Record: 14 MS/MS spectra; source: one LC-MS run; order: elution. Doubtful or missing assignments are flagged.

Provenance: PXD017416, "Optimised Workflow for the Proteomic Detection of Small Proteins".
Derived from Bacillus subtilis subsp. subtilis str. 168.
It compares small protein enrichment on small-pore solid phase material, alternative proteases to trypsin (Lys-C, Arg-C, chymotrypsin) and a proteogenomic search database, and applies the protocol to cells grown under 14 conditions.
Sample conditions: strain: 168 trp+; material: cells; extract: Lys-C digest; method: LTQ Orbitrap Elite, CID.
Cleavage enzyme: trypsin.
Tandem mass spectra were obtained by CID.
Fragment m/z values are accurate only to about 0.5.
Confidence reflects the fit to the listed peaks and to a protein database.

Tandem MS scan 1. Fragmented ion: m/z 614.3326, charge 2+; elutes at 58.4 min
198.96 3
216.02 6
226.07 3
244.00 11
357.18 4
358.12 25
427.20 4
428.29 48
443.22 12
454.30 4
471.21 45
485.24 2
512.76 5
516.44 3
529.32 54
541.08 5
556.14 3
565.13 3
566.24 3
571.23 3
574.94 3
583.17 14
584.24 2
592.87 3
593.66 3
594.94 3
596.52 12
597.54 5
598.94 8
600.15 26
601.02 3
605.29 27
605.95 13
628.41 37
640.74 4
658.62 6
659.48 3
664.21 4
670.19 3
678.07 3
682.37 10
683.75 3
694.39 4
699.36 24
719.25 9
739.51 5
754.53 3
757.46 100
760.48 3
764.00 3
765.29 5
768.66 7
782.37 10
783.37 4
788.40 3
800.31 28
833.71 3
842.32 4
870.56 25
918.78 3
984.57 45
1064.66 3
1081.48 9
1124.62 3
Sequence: [Carbamidomethyl]-GENIEVTPALK (60%); alternatively GE[Carbamidomethyl]NIEVTPALK (5%); alternatively none of these (35%)
The site of the modification is ambiguous.
Marked peaks, assuming the first: 757.46 [y7], 529.32 [y5], 428.29 [y4], 984.57 [y9], 471.21 [b4], 628.41 [y6], 800.31 [b7], 605.29 [precursor-H2O++], 600.15 [b5], 870.56 [y8], 358.12 [b3], 699.36 [b6], 583.17 [b5-NH3], 443.22 [a4], 244.00 [b2], 682.37 [b6-NH3], 782.37 [b7-H2O], 1081.48 [b10], 216.02 [a2], 739.51 [y7-H2O], 454.30 [b4-NH3], 601.02 [b5 M+1], 226.07 [b2-H2O], 584.24 [b5-NH3 M+1]

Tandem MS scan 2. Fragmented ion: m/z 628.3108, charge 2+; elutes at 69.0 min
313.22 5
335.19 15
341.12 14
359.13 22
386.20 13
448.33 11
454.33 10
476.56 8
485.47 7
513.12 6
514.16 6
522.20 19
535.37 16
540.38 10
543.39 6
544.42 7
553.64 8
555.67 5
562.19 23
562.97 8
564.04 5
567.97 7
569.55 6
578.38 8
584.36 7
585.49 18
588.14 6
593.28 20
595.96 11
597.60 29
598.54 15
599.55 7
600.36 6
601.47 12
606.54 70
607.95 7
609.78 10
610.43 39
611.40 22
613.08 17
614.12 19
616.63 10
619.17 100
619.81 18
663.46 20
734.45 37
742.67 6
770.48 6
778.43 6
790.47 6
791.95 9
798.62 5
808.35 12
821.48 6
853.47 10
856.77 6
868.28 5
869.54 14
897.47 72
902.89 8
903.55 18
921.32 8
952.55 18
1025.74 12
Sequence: [Carbamyl]-DTVYAQSLTSK (80%); alternatively none of these (20%)
Marked peaks: 619.17 [precursor-H2O++], 897.47 [y8], 734.45 [y7], 359.13 [b3], 663.46 [y6], 593.28 [b5], 522.20 [b4], 535.37 [y5], 335.19 [y3], 341.12 [b3-H2O], 808.35 [b7], 448.33 [y4], 921.32 [b8], 790.47 [b7-H2O]

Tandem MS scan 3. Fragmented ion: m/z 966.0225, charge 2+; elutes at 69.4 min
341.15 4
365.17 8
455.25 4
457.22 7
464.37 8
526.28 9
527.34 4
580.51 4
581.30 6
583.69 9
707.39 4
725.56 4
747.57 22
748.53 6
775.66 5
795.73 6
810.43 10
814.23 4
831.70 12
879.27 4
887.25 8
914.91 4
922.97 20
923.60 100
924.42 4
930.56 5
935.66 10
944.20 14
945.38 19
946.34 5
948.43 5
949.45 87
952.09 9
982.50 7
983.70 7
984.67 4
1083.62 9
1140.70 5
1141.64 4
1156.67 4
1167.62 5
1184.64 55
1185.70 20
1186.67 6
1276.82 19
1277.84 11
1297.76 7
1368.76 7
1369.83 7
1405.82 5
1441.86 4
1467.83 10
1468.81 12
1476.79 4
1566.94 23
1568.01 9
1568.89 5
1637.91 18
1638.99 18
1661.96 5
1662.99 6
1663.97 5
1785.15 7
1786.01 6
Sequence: [Carbamidomethyl]-VIANAEGNRTTPSVVAFK (75%); alternatively none of these (25%)
Marked peaks: 949.45 [y9], 1184.64 [b11], 1566.94 [b15], 747.57 [y7], 1185.70 [b11 M+1], 1276.82 [y12], 1637.91 [b16], 1638.99 [b16 M+1], 1468.81 [b14 M+1], 831.70 [y16++], 1277.84 [y12 M+1], 1467.83 [b14], 526.28 [b5], 1568.01 [b15 M+1], 1083.62 [b10], 464.37 [y4], 365.17 [y3], 1785.15 [b17], 982.50 [b9], 1368.76 [b13], 1369.83 [b13 M+1], 1786.01 [b17 M+1], 748.53 [y7 M+1], 1662.99 [y16 M+1], 1167.62 [b11-NH3], 1405.82 [y13], 1661.96 [y16], 1476.79 [y14], 341.15 [b3], 527.34 [b5 M+1], 1156.67 [a11], 455.25 [b4]

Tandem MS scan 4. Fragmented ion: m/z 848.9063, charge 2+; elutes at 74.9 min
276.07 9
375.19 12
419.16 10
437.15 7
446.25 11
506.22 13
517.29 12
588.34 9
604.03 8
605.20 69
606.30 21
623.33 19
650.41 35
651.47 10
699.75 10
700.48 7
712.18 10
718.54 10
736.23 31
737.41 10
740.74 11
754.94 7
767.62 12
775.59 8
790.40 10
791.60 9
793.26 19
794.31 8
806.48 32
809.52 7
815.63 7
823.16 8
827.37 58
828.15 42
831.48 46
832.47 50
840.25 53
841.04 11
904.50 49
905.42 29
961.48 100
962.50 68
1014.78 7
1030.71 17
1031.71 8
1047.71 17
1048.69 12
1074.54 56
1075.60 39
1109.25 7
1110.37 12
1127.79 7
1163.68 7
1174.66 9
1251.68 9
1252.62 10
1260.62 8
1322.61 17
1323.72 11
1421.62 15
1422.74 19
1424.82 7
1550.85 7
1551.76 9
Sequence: [Carbamidomethyl]-DTYSVIGGGDSAAAVEK (60%); alternatively none of these (40%)
Marked peaks: 961.48 [y11], 605.20 [b5-H2O], 962.50 [y11 M+1], 1074.54 [y12], 840.25 [precursor-H2O++], 832.47 [b8-H2O], 904.50 [y10], 1075.60 [y12 M+1], 736.23 [b6], 905.42 [y10 M+1], 606.30 [b5-H2O M+1], 793.26 [b7], 623.33 [b5], 1322.61 [b14], 1421.62 [b15], 506.22 [b4-H2O], 375.19 [y3], 517.29 [y5], 446.25 [y4], 1323.72 [b14 M+1], 737.41 [b6 M+1], 419.16 [b3-H2O], 790.40 [y8], 1251.68 [b13], 276.07 [y2], 588.34 [y6], 1260.62 [y14], 794.31 [b7 M+1], 1550.85 [b16], 437.15 [b3]

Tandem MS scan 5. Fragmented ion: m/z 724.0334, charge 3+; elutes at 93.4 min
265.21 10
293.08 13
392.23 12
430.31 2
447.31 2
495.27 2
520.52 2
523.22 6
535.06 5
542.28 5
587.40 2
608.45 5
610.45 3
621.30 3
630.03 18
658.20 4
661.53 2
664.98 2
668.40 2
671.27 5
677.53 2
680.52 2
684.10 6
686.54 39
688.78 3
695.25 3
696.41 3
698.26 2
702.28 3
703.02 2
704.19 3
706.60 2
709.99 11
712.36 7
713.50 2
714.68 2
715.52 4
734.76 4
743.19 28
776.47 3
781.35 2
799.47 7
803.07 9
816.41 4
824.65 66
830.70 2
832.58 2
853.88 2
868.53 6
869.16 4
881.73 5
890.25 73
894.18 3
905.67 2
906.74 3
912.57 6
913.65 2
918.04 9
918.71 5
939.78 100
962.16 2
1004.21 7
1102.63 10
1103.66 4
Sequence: YEVMYIIRPNIDEESK[Carbamyl]K (50%); alternatively YEVMYIIRPNIDEESKK[Carbamyl] (10%); alternatively none of these (40%)
The site of the modification is ambiguous.
Marked peaks, assuming the first: 939.78 [y15++], 890.25 [y14++], 824.65 [y13++], 686.54 [y11++], 743.19 [y12++], 630.03 [y10++], 293.08 [b2], 392.23 [b3], 1102.63 [y9], 265.21 [a2], 918.04 [b15-H2O++], 799.47 [b6], 912.57 [b7], 523.22 [b4], 535.06 [b8++], 1103.66 [y9 M+1], 781.35 [b6-H2O], 913.65 [b7 M+1]

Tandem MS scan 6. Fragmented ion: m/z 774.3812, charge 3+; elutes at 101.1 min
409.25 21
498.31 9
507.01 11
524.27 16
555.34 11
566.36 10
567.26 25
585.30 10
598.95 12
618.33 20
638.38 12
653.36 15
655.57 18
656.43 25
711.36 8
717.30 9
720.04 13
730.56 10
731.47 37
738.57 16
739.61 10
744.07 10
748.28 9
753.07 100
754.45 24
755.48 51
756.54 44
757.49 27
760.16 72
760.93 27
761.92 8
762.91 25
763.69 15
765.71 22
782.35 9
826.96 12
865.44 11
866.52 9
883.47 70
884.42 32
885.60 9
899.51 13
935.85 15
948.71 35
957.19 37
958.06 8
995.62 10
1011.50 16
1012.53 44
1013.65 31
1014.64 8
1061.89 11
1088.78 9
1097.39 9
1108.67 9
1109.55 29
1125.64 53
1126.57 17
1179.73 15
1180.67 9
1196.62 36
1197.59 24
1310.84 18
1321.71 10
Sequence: [Carbamyl]-RAGINTVQELANKTEEDMMK (75%); alternatively none of these (25%)
Marked peaks: 883.47 [y7 or b8], 1125.64 [y9 or b10], 755.48 [b7], 1012.53 [b9], 957.19 [b17++], 1196.62 [y10], 1013.65 [b9 M+1], 656.43 [b6], 1197.59 [y10 M+1], 409.25 [y3], 655.57 [y11++], 1310.84 [b12], 524.27 [y4], 1011.50 [y8], 653.36 [y5], 899.51 [b16++], 720.04 [y12++ or b13++], 598.95 [y10++ or b11++], 638.38 [b6-H2O or b17+++], 865.44 [y7-H2O or b8-H2O], 555.34 [b5], 507.01 [b9++], 1061.89 [y19++], 782.35 [y6]

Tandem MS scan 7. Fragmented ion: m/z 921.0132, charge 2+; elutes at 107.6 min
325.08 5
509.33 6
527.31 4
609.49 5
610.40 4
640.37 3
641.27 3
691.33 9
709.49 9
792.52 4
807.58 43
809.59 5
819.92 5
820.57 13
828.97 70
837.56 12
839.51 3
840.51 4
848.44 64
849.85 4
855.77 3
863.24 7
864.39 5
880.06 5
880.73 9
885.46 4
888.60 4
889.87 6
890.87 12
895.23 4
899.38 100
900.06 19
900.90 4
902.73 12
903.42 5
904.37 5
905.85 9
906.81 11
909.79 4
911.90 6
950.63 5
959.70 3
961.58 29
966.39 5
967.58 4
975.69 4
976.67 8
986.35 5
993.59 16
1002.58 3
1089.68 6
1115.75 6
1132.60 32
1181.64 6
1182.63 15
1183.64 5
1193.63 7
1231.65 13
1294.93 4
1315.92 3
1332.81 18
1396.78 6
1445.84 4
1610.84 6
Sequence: IAPNITVK[Carbamyl]IPMTSDGLK (90%)
Marked peaks: 828.97 [y15++], 848.44 [y8], 1132.60 [y10], 961.58 [y9], 1332.81 [y12], 993.59 [b9], 1231.65 [y11], 880.73 [b8], 709.49 [b7], 691.33 [b7-H2O], 976.67 [b9-NH3], 509.33 [b5], 610.40 [b6], 1445.84 [y13], 975.69 [b9-H2O]

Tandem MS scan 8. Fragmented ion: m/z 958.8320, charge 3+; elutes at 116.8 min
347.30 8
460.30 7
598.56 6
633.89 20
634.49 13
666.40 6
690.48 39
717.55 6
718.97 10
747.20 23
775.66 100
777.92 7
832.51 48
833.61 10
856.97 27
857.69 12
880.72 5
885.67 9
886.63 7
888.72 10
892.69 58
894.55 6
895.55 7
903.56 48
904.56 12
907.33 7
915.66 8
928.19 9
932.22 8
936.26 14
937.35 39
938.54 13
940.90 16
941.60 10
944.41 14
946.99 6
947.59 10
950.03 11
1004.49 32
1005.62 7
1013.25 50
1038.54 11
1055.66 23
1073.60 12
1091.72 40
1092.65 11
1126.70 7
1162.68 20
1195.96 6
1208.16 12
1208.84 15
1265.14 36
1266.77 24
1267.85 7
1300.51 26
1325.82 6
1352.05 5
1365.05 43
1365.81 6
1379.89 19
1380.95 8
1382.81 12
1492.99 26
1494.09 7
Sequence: [Carbamidomethyl]-IISINPANKEEIIGYASTADQELAEK (40%); alternatively none of these (60%)
Marked peaks: 775.66 [b14++], 892.69 [b16++], 1013.25 [b19-H2O++], 903.56 [y8], 832.51 [y7], 1365.05 [b25++], 1091.72 [y10], 690.48 [b12++], 1265.14 [b23++], 1004.49 [y9], 856.97 [b15++], 1300.51 [b24++], 1492.99 [b13], 1266.77 [b11], 747.20 [b13++], 1162.68 [y11], 633.89 [b11++], 1379.89 [b12], 936.26 [b17++], 1073.60 [y10-H2O], 1382.81 [y13], 904.56 [y8 M+1], 1208.16 [b22++], 1092.65 [y10 M+1], 833.61 [y7 M+1], 347.30 [y3], 1380.95 [b12 M+1], 460.30 [y4], 1267.85 [b11 M+1], 1494.09 [b13 M+1], 1005.62 [y9 M+1], 717.55 [y6], 1325.82 [y12], 598.56 [b5], 880.72 [b8]

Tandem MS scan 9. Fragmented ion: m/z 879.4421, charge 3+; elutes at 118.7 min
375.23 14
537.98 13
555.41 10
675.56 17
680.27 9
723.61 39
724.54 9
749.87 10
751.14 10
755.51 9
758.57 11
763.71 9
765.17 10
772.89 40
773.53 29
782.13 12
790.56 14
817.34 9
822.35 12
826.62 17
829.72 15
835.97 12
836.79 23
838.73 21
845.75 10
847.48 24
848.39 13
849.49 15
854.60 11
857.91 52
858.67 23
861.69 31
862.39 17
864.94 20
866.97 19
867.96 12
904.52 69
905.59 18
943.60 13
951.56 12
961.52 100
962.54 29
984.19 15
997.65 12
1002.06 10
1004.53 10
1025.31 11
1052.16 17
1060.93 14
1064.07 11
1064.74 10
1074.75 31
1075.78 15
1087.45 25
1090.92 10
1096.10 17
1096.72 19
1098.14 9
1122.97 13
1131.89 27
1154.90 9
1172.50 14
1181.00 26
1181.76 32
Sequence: AVAEALAEAK[Carbamyl]DTYSVIGGGDSAAAVEK (90%)
Marked peaks: 961.52 [y11], 904.52 [y10], 857.91 [b17-H2O++], 772.89 [b15-H2O++], 723.61 [b14-H2O++], 1074.75 [y12], 962.54 [y11 M+1], 1131.89 [b24++], 847.48 [y9], 838.73 [b16++], 866.97 [b17++], 905.59 [y10 M+1], 1096.10 [b23++], 675.56 [y7], 1075.78 [y12 M+1], 375.23 [y3], 790.56 [y8], 848.39 [y9 M+1], 537.98 [y12++], 782.13 [b15++], 997.65 [b10], 1025.31 [b21++], 555.41 [b6], 755.51 [b8], 1098.14 [y22++]

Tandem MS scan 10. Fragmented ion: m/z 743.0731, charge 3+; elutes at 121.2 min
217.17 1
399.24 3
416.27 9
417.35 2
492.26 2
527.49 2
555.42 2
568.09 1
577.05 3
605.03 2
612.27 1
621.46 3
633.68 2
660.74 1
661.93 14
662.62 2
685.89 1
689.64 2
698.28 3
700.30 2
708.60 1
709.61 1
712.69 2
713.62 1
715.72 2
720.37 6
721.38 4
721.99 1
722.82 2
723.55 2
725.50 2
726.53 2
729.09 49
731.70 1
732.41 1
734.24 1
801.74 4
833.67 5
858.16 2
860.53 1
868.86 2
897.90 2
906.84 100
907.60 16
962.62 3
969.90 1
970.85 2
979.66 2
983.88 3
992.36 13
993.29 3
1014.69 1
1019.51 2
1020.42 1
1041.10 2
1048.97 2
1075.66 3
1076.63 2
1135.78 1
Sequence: [Carbamyl]-MLKPLGDRVVIELVESEEK (55%); alternatively MLK[Carbamyl]PLGDRVVIELVESEEK (35%)
The site of the modification is ambiguous.
Marked peaks, assuming the first: 906.84 [y16++], 416.27 [b3], 720.37 [y6], 833.67 [y7], 801.74 [y14++], 721.38 [y6 M+1], 399.24 [b3-NH3], 962.62 [y8], 577.05 [b10++], 1075.66 [y9], 621.46 [y5], 698.28 [b12++], 492.26 [y4], 970.85 [y17++], 1076.63 [y9 M+1], 605.03 [y16+++]

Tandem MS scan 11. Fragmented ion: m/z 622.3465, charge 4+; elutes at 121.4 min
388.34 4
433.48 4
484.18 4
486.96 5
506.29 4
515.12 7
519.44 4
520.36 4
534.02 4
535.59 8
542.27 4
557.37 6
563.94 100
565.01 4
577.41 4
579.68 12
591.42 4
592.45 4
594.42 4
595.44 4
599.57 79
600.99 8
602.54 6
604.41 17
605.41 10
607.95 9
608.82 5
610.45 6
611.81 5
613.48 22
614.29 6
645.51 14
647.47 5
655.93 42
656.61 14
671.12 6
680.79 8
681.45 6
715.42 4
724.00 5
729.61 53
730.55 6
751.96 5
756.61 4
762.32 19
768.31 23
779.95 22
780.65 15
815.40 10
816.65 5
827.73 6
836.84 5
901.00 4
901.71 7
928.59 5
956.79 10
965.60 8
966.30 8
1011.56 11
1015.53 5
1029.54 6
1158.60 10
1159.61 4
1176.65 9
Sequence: AIDSAVEELTFIAGQK[Carbamyl]PVVTRAK (60%); alternatively AIDSAVEELTFIAGQKPVVTRAK[Carbamyl] (15%); alternatively none of these (25%)
The site of the modification is ambiguous.
Marked peaks, assuming the first: 563.94 [y10++], 599.57 [y11++], 729.61 [y13++], 655.93 [y12++], 768.31 [y21+++], 779.95 [y14++], 645.51 [b12++], 1011.56 [b10-H2O], 956.79 [y17-H2O++ or b18++], 815.40 [b8], 1158.60 [b11-H2O], 1176.65 [b11], 535.59 [y9++], 680.79 [b13++], 965.60 [y17++], 1029.54 [b10], 928.59 [b9], 901.00 [y16++], 1159.61 [b11-H2O M+1]

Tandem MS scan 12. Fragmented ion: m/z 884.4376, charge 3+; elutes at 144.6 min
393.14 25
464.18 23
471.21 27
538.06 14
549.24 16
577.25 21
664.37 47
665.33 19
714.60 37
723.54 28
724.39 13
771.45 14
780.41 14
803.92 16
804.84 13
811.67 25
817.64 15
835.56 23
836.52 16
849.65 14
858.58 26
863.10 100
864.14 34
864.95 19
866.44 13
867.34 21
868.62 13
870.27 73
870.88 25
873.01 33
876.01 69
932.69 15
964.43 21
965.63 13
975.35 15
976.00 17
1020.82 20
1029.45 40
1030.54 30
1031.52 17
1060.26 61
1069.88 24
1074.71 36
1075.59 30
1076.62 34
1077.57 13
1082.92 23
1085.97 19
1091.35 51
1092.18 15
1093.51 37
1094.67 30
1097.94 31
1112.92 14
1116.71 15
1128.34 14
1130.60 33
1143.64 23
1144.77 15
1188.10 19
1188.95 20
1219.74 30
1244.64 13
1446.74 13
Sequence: VGDQAPDFTVLTNSLEEK[Carbamyl]SLADMK (40%); alternatively none of these (60%)
Marked peaks: 1091.35 [y19++], 664.37 [y6], 1093.51 [y9], 714.60 [b14-H2O++], 723.54 [b14++], 471.21 [b5], 393.14 [y3], 811.67 [y14++], 835.56 [y7 or b16-H2O++], 1143.64 [b11], 464.18 [y4], 964.43 [y8], 577.25 [y5], 665.33 [y6 M+1], 976.00 [y17-H2O++], 1144.77 [b11 M+1], 1244.64 [b12]

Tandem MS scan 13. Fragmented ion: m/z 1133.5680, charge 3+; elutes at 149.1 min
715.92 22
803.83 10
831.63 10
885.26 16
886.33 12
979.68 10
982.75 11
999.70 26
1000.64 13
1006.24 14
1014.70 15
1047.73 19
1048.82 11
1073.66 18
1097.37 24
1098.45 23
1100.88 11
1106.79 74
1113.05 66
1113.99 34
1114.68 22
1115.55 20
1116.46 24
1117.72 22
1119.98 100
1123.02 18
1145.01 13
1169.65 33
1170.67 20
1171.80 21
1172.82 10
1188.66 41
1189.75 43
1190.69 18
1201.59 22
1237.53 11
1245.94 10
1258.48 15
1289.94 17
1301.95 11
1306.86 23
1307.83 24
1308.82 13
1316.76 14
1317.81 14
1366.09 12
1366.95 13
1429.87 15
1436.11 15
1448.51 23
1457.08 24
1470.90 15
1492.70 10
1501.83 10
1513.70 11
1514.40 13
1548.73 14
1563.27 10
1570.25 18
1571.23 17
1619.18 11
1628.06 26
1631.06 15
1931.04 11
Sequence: unassigned

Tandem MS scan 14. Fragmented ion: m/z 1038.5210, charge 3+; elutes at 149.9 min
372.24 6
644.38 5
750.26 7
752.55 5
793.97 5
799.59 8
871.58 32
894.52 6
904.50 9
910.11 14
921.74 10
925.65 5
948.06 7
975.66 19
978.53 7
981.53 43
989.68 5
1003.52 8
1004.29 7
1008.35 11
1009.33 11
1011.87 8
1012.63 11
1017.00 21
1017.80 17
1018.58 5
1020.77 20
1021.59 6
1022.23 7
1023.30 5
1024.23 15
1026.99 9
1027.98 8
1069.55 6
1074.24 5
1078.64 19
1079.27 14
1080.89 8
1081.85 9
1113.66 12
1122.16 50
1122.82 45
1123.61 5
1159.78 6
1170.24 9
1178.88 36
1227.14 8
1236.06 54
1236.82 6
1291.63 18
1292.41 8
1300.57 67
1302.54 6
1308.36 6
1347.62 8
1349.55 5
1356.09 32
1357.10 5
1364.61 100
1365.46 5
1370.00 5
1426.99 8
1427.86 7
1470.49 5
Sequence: [Carbamyl]-ETIQENLSNSLMLVTALNPHIGYENAAK (75%); alternatively none of these (25%)
Marked peaks: 1364.61 [y25++], 1300.57 [y24++], 1236.06 [y23++], 1122.16 [y21++], 981.53 [y27+++], 1178.88 [y22++], 871.58 [b7], 1356.09 [b24++], 1078.64 [y20++], 910.11 [y25+++], 1012.63 [y19-H2O++], 1008.35 [b18++], 921.74 [y17++], 799.59 [y15++ or b14-H2O++], 1069.55 [y20-H2O++], 894.52 [b16++], 644.38 [b5], 752.55 [y7]